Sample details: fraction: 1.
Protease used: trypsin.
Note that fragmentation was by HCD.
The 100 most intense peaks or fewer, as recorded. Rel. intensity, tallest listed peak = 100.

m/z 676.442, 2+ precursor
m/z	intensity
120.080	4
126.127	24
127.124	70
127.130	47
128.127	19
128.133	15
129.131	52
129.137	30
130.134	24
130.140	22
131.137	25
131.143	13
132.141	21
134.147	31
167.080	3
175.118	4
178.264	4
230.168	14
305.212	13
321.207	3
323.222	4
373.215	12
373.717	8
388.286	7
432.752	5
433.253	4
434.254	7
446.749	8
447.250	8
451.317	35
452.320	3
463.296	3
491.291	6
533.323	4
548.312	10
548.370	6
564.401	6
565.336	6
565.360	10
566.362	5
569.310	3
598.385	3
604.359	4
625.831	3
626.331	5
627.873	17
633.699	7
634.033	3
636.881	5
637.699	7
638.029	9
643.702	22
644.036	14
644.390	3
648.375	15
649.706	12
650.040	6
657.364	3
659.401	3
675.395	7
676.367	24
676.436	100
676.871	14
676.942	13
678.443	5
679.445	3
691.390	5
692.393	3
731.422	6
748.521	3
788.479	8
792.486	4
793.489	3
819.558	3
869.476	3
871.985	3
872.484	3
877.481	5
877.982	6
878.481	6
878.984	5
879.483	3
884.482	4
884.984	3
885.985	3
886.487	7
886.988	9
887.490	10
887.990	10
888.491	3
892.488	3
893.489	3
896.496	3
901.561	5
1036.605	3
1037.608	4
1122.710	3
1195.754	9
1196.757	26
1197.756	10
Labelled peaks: 126.127 is reporter; 127.124 is reporter; 127.130 is reporter; 128.127 is reporter; 128.133 is reporter; 129.131 is reporter; 129.137 is reporter; 130.134 is reporter; 130.140 is reporter; 131.137 is reporter; 131.143 is reporter; 132.141 is reporter; 134.147 is reporter; 305.212 is intact tag; 434.254 is b1; 451.317 is y1; 452.320 is y1 isotope; 533.323 is b2; 564.401 is y2; 604.359 is b3; 676.436 is p 2+; 676.942 is p 2+ isotope; 748.521 is y4; 788.479 is b5; 819.558 is y5; 901.561 is b6
Possible peptides:
1. (+304.21)-EVAALLK(+304.21)	likely, 80%
Measured neutral mass: 1350.869 Da